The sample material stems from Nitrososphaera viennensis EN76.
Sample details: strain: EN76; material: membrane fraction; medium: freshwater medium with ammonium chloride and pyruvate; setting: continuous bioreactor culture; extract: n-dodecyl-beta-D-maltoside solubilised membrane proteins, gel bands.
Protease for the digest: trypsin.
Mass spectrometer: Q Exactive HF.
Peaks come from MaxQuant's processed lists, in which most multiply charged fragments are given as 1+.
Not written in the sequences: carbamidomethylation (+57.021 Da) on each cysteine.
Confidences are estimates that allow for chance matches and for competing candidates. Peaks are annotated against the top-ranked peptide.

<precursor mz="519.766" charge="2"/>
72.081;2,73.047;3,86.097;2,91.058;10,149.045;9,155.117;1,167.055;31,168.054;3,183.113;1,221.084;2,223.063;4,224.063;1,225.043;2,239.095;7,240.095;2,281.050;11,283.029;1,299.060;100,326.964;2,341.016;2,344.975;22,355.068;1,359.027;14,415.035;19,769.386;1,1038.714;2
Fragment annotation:
y6	769.386
b2	183.113
a2	155.117
immonium V	72.081
Rank 1: [+26.0157]-VGSFEFQAK
Probability correct: 35%
Competing matches: n/a
Measured neutral mass: 1037.517 Da